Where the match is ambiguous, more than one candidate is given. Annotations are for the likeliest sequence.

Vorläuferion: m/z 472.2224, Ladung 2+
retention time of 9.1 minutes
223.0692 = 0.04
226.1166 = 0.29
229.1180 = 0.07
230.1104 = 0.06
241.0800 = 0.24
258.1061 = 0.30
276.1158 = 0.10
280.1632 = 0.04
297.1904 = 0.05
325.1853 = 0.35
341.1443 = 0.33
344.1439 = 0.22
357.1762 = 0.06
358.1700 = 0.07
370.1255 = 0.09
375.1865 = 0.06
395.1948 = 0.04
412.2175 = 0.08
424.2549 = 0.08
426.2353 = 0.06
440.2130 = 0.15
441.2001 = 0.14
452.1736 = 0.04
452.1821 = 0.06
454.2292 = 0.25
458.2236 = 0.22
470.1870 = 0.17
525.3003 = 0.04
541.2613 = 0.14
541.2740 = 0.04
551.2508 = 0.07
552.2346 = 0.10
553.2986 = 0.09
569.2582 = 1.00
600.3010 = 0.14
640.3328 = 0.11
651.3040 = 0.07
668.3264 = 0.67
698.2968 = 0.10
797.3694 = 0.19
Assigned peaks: y2 at 276.1158 | y3 at 375.1865 | y5 at 600.3010 | b2 at 229.1180 | b3 at 344.1439 | b4 at 441.2001 | b5 at 569.2582 | b6 at 668.3264 | b7 at 797.3694 | y2-H2O at 258.1061 | y3-H2O at 357.1762 | y6-NH3 at 698.2968 | b5-H2O at 551.2508 | b5-NH3 at 552.2346 | b6-NH3 at 651.3040 | a5 at 541.2613 | a6 at 640.3328 | PQV internal at 325.1853 | DPQ internal at 341.1443 | DPQV internal at 440.2130 | PQVE internal at 454.2292 | EDPQ internal at 470.1870
Possible sequences:
1) VEDPQVEQ 99%
Mass error: +0.9 ppm
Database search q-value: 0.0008
Protein: Insulin-1 (Ins1, P01325)
Order not shown by the fragments: V1-E2

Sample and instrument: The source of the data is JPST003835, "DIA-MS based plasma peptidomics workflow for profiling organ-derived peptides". The sample originates from Mus musculus. Experimental condition: material: pancreas; extract: endogenous peptide extract. Keep in mind that nobody digested this sample with a protease before measuring it. For these measurements the instrument was timsTOF HT.